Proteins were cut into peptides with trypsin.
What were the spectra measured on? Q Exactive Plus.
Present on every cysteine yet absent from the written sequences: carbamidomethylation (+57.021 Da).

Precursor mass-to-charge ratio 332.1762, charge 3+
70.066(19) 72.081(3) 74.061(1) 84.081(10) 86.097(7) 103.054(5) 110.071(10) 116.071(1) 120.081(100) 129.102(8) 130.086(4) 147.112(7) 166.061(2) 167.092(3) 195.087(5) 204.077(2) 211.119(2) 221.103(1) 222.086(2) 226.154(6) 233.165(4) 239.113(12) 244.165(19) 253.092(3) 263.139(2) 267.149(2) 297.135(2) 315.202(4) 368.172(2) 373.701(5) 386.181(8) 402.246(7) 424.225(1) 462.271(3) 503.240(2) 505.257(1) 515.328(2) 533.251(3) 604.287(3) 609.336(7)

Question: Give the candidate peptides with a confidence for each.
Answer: FTHFFAPK [0.99]

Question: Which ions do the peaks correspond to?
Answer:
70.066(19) [imm P] 72.081(3) [unassigned] 74.061(1) [y1^2] 84.081(10) [imm K-NH3] 86.097(7) [unassigned] 103.054(5) [unassigned] 110.071(10) [imm H] 116.071(1) [unassigned] 120.081(100) [imm F] 129.102(8) [y1-H2O] 130.086(4) [y1-NH3] 147.112(7) [y1] 166.061(2) [unassigned] 167.092(3) [unassigned] 195.087(5) [unassigned] 204.077(2) [unassigned] 211.119(2) [int(TH-CO)] 221.103(1) [int(TH-H2O)] 222.086(2) [unassigned] 226.154(6) [y2-H2O] 233.165(4) [unassigned] 239.113(12) [int(TH)] 244.165(19) [y2] 253.092(3) [unassigned] 263.139(2) [unassigned] 267.149(2) [unassigned] 297.135(2) [unassigned] 315.202(4) [y3] 368.172(2) [b3-H2O] 373.701(5) [y6^2] 386.181(8) [b3] 402.246(7) [unassigned] 424.225(1) [y7^2] 462.271(3) [y4] 503.240(2) [int(HFFA)] 505.257(1) [a4] 515.328(2) [unassigned] 533.251(3) [b4] 604.287(3) [unassigned] 609.336(7) [y5]

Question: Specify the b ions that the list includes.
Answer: b3 and b4.

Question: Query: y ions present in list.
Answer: y1, y2, y3, y4, y5, y6 and y7.

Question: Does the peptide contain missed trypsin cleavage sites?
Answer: It has none.